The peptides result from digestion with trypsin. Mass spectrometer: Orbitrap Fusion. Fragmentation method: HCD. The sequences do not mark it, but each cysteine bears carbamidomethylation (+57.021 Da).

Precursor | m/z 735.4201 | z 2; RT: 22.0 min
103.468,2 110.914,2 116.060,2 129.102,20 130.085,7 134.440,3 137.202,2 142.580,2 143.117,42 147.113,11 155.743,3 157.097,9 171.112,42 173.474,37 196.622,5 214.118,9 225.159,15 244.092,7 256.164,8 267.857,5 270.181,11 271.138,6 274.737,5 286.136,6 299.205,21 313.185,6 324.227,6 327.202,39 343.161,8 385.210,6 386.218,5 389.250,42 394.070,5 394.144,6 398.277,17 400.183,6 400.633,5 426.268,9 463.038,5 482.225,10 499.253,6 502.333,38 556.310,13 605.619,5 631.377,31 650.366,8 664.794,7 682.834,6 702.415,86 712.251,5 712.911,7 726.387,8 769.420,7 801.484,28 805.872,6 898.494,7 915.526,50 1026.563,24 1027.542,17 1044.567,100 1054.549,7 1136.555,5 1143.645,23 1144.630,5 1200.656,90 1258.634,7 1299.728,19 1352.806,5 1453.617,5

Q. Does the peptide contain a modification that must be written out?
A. Yes. Modification entry: a diglycine remnant of ubiquitin on K12.

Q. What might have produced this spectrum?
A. GIVGVENVAELK(+114.04)K 99%

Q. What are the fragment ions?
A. 1044.567: y8 | 1200.656: y10 | 702.415: y5 | 915.526: y7 | 143.117: a2 | 171.112: b2 | 389.250: y2 | 327.202: b4 | 502.333: y3 | 631.377: y4 | 801.484: y6 | 1026.563: y8-18 | 1143.645: y9 | 299.205: a4 | 129.102: y1-18 | 1299.728: y11 | 1027.542: y8-17 | 398.277: a5 | 556.310: AELK(+114.04) internal | 270.181: b3 | 147.113: y1 | 214.118: NV internal | 157.097: VG internal | 426.268: b5 | 650.366: y11^2 | 256.164: VGV internal | 343.161: VEN internal | 898.494: y7-17 | 130.085: y1-17 | 244.092: EN internal | 400.183: GVEN internal | 385.210: VGVE internal

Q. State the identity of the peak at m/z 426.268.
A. The peak at m/z 426.268 is b5: the first 5 residues (GIVGV), charge 1+.

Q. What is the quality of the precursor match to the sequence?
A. Error in ppm: +0.5 (calculated m/z 735.4197).